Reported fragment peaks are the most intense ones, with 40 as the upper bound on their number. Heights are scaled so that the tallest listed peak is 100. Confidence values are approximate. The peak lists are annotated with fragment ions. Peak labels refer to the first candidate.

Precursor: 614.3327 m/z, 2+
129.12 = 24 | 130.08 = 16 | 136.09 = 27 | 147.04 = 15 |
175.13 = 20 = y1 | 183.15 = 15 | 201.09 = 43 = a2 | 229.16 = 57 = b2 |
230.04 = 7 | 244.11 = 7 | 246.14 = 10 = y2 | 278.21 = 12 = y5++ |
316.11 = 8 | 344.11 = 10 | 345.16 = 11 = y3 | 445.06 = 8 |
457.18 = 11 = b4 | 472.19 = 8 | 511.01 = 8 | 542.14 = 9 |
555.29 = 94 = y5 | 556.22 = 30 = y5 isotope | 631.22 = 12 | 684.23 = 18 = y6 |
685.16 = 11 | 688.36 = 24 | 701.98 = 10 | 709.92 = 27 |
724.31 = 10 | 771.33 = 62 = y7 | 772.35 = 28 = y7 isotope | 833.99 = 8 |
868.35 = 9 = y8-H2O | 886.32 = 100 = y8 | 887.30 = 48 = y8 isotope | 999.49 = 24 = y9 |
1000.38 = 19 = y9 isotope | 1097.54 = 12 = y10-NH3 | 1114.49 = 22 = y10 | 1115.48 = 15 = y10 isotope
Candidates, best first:
* LDIDSEPIVAR (very strong, 99%)
Modifications: none
Elemental formula: C53H90N14O19
Calculated monoisotopic mass: 1226.6507 Da
Precursor mass error: +0.1 ppm
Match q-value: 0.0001
Precursor neutral mass: 1226.651 Da

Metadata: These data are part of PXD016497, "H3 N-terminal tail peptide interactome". Source organism: Xenopus laevis. Recorded for this sample: material: egg extract; extract: biotinylated H3.3 N-terminal tail peptide pull-down, streptavidin beads. Protein cleavage by trypsin. Recorded with HCD fragmentation (instrument: Orbitrap Fusion). Fragments were measured at unit resolution, so match them within 0.5 m/z.